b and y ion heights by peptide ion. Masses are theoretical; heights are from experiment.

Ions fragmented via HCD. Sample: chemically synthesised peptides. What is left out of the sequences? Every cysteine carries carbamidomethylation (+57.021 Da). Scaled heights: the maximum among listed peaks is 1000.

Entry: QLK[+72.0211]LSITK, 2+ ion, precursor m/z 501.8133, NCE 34
[248.160, 1000] "y2"
[448.277, 880] "y4"
[561.361, 838] "y5"
[761.477, 695] "y6"
[147.113, 644] "y1"
[381.242, 168] "y6(2+)"
[361.245, 166] "y3"
[242.150, 153] "b2"
[874.561, 98] "y7"
[442.266, 94] "b3"
[437.784, 59] "y7(2+)"
[856.514, 26] "b7"
[755.466, 23] "b6"

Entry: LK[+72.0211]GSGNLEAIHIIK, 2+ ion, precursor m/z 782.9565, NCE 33
[1251.706, 1000] "y12"
[314.207, 551] "b2"
[510.340, 503] "y4"
[371.229, 224] "b3"
[823.504, 209] "y7"
[1107.652, 176] "y10"
[694.461, 174] "y6"
[260.197, 172] "y2"
[147.113, 161] "y1"
[1194.684, 143] "y11"
[936.588, 131] "y8"
[623.424, 119] "y5"
[373.281, 116] "y3"
[726.414, 94] "y13(2+)"
[596.820, 92] "b11(2+)"
[1192.632, 72] "b11"
[1050.631, 60] "y9"
[1305.716, 52] "b12"
[1055.573, 50] "b10"
[942.489, 49] "b9"
[458.261, 28] "b4"
[629.325, 28] "b6"
[626.356, 22] "y12(2+)"
[653.362, 17] "b12(2+)"
[436.230, 16] "b8(2+)"
[1451.822, 16] "y13"
[1418.800, 14] "b13"

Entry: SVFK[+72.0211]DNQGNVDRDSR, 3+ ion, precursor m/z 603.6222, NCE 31
[811.880, 1000] "y13(2+)"
[262.151, 818] "y2"
[638.287, 733] "y11(2+)"
[738.345, 530] "y12(2+)"
[187.108, 425] "b2"
[580.774, 336] "y10(2+)"
[638.794, 322] "b11(2+)"
[581.280, 232] "b10(2+)"
[175.119, 179] "y1"
[459.723, 87] "y8(2+)"
[533.279, 61] "y4"
[534.292, 60] "b4"
[334.176, 30] "b3"
[649.319, 22] "b5"
[431.212, 20] "y7(2+)"
[861.414, 20] "y14(2+)"
[861.417, 20] "y7"
[382.185, 19] "b6(2+)"
[774.358, 19] "b13(2+)"
[377.178, 19] "y3"
[374.191, 18] "y6(2+)"
[267.143, 17] "y4(2+)"
[523.752, 17] "y9(2+)"
[648.306, 15] "y5"
[817.874, 15] "b14(2+)"
[446.214, 15] "b7(2+)"
[763.362, 7] "b6"
[324.657, 4] "y5(2+)"
[1161.553, 3] "b10"
[747.374, 3] "y6"

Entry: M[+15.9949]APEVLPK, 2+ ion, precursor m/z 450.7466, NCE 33
[244.166, 1000] "y2"
[682.413, 497] "y6"
[341.710, 264] "y6(2+)"
[147.113, 245] "y1"
[219.080, 184] "b2"
[357.250, 153] "y3"
[456.318, 113] "y4"
[585.361, 100] "y5"
[753.451, 48] "y7"
[544.244, 37] "b5"
[445.175, 19] "b4"
[316.133, 11] "b3"
[657.328, 6] "b6"

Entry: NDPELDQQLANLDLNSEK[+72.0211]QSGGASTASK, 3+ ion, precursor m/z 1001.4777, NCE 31
[893.432, 1000] "y10"
[765.374, 760] "y9"
[1093.548, 732] "y11"
[305.182, 609] "y3"
[230.077, 565] "b2"
[1423.666, 445] "y14"
[678.342, 438] "y8"
[684.284, 410] "b6"
[147.113, 335] "y1"
[234.145, 309] "y2"
[456.173, 266] "b4"
[975.474, 240] "y19(2+)"
[1222.591, 209] "y12"
[1309.623, 186] "y13"
[812.342, 168] "b7"
[406.230, 162] "y4"
[1124.522, 161] "b10"
[569.257, 131] "b5"
[1466.676, 131] "b13"
[1909.877, 106] "b17"
[621.320, 94] "y7"
[1053.485, 91] "b9"
[1032.016, 74] "y20(2+)"
[1160.075, 69] "y22(2+)"
[1351.649, 68] "b12"
[547.278, 62] "y11(2+)"
[1387.178, 61] "y26(2+)"
[1238.565, 47] "b11"
[383.190, 44] "y9(2+)"
[1349.626, 37] "b25(2+)"
[1428.660, 37] "b27(2+)"
[1536.750, 17] "y15"
[1780.835, 17] "b16"

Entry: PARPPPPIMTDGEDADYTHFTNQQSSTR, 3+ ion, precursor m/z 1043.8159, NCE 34
[1068.507, 1000] "y9"
[921.438, 961] "y8"
[325.198, 940] "b3"
[603.286, 654] "y10(2+)"
[1205.566, 634] "y10"
[1306.613, 562] "y11"
[1173.609, 447] "b11"
[1660.764, 430] "b16"
[175.119, 404] "y1"
[826.493, 398] "b8"
[1474.699, 344] "b14"
[828.374, 286] "y14(2+)"
[1469.677, 266] "y12"
[169.097, 251] "b2"
[820.391, 249] "y7"
[308.682, 236] "b6(2+)"
[978.920, 234] "y17(2+)"
[830.885, 219] "b16(2+)"
[357.208, 195] "b7(2+)"
[450.231, 162] "y4"

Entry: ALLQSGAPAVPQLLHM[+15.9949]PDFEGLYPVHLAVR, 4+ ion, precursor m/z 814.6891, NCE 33
[791.489, 1000] "y7"
[1174.615, 612] "y20(2+)"
[185.128, 394] "b2"
[1612.848, 289] "y14"
[954.552, 285] "y8"
[396.248, 251] "y7(2+)"
[1124.657, 213] "y10"
[595.367, 169] "y5"
[298.213, 137] "b3"
[477.780, 124] "y8(2+)"
[298.187, 103] "y5(2+)"
[458.309, 95] "y4"
[1400.769, 85] "y12"
[783.412, 84] "y20(3+)"
[948.975, 80] "y16(2+)"
[175.119, 74] "y1"
[694.436, 74] "y6"
[1308.194, 73] "y23(2+)"
[1253.700, 73] "y11"
[513.303, 68] "b5"
[345.224, 66] "y3"
[872.465, 58] "y23(3+)"
[641.362, 55] "b7"
[806.928, 52] "y14(2+)"
[1005.517, 46] "y17(2+)"
[1067.636, 40] "y9"
[1759.884, 38] "y15"
[426.271, 36] "b4"
[1224.149, 34] "y21(2+)"
[562.832, 34] "y10(2+)"
[1259.667, 29] "y22(2+)"
[880.445, 26] "y15(2+)"
[1062.059, 26] "y18(2+)"
[1126.088, 23] "y19(2+)"
[570.325, 22] "b6"
[816.435, 22] "y21(3+)"
[274.187, 22] "y2"
[1896.943, 20] "y16"
[1515.795, 17] "y13"
[809.452, 13] "b9"
[700.888, 12] "y12(2+)"
[908.520, 12] "b10"
[347.722, 11] "y6(2+)"
[1343.712, 8] "y24(2+)"
[1372.223, 8] "y25(2+)"
[627.354, 7] "y11(2+)"
[1095.057, 7] "b21(2+)"
[708.375, 5] "y18(3+)"
[534.322, 5] "y9(2+)"

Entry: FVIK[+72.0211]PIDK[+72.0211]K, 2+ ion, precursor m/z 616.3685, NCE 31
[672.393, 1000] "y5"
[247.144, 438] "b2"
[985.593, 254] "y7"
[872.509, 225] "y6"
[347.229, 224] "y2"
[462.256, 131] "y3"
[436.758, 97] "y6(2+)"
[147.113, 45] "y1"
[575.340, 42] "y4"
[493.300, 35] "y7(2+)"
[360.228, 34] "b3"
[560.344, 25] "b4"
[543.316, 9] "b8(2+)"
[336.700, 8] "y5(2+)"
[1084.661, 8] "y8"
[770.481, 1] "b6"
[657.397, 1] "b5"

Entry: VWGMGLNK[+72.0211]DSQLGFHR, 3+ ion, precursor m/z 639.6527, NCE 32
[175.119, 1000] "y1"
[312.178, 780] "y2"
[286.155, 700] "b2"
[816.402, 684] "y14(2+)"
[844.442, 604] "y7"
[516.268, 567] "y4"
[959.469, 534] "y8"
[722.371, 415] "y12(2+)"
[637.318, 396] "y10(2+)"
[629.352, 378] "y5"
[757.410, 292] "y6"
[315.180, 268] "y5(2+)"
[459.246, 260] "y3"
[343.176, 255] "b3"
[1159.585, 223] "y9"
[1273.628, 200] "y10"
[958.482, 167] "b8"
[480.238, 104] "y8(2+)"
[693.860, 76] "y11(2+)"
[909.441, 33] "y15(2+)"
[258.638, 29] "y4(2+)"
[787.891, 19] "y13(2+)"
[1073.508, 19] "b9"
[1443.734, 15] "y12"
[1160.541, 14] "b10"
[803.390, 13] "b14(2+)"
[156.593, 12] "y2(2+)"

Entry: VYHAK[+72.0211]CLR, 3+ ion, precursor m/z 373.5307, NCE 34
[175.119, 1000] "y1"
[288.203, 119] "y2"
[400.198, 44] "b3"
[448.234, 31] "y3"
[224.620, 18] "y3(2+)"